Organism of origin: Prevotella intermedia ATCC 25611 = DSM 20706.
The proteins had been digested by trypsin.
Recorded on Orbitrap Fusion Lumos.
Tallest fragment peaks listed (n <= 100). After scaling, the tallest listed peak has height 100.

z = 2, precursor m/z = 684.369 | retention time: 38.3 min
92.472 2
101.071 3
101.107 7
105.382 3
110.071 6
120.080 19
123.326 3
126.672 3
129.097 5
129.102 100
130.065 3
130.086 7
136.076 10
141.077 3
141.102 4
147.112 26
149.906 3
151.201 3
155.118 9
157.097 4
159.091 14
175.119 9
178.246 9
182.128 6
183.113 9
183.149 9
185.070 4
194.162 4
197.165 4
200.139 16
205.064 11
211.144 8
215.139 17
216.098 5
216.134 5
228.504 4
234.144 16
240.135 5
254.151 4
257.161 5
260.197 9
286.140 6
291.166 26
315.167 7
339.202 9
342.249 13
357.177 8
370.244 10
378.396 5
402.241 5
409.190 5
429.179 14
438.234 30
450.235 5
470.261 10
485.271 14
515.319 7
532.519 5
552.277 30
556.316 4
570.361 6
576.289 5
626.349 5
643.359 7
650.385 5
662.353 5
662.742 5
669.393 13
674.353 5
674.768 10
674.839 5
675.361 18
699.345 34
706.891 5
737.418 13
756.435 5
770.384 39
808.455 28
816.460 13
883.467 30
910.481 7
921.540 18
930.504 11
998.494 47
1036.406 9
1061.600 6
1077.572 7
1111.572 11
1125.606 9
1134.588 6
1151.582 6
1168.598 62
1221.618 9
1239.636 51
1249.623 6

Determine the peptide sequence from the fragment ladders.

The neutral mass is 1366.723 Da for the 2+ precursor at m/z 684.369.

Take water plus a proton (19.018) as the start and read the y series from the C-terminus:
y1 147.112: +128.094 = K
y2 234.144: +87.032 = S
y3 291.166: +57.022 = G
y4 438.234: +147.068 = F
y5 552.277: +114.043 = N
y6 699.345: +147.068 = F
y7 770.384: +71.039 = A
y8 883.467: +113.083 = L/I
y9 998.494: +115.027 = D
y10 1111.572: +113.078 = L/I
y11 1168.598: +57.026 = G
y12 1239.636: +71.038 = A
From the last y ion up to MH+: 128.09 = K

Beginning at a proton (1.007), read the b ions from the N-terminus:
b2 200.139: +199.132 = a gap, perhaps A + K
b3 257.161: +57.022 = G
b4 370.244: +113.083 = L/I
b5 485.271: +115.027 = D
b7 669.393: +184.122 = a gap, perhaps A + L/I
b8 816.460: +147.067 = F
b9 930.504: +114.044 = N
b10 1077.572: +147.068 = F
b11 1134.588: +57.016 = G
b12 1221.618: +87.030 = S
Going from the last b ion to the whole peptide (MH+ minus water): 128.10 = K

For the matched peptide, KAGLDLAFNFGSK, the calculated mass is 1366.725 Da. The mass differences alone cannot distinguish L from I.

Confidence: 99%
Annotated peaks:
* 101.107 = a1
* 120.080 = Imm-F
* 129.102 = y1-H2O
* 130.086 = y1-NH3
* 147.112 = y1
* 182.128 = b2-H2O
* 183.113 = b2-NH3
* 200.139 = b2
* 216.134 = y2-H2O
* 234.144 = y2
* 240.135 = b3-NH3
* 257.161 = b3
* 286.140 = internal GLD
* 291.166 = y3
* 342.249 = a4
* 357.177 = internal AGLD
* 370.244 = b4
* 409.190 = internal FNF
* 438.234 = y4
* 485.271 = b5
* 552.277 = y5
* 576.289 = y11-NH3 2+
* 669.393 = b7
* 675.361 = prec-H2O 2+
* 699.345 = y6
* 770.384 = y7
* 816.460 = b8
* 883.467 = y8
* 930.504 = b9
* 998.494 = y9
* 1077.572 = b10
* 1111.572 = y10
* 1134.588 = b11
* 1151.582 = y11-NH3
* 1168.598 = y11
* 1221.618 = b12
* 1239.636 = y12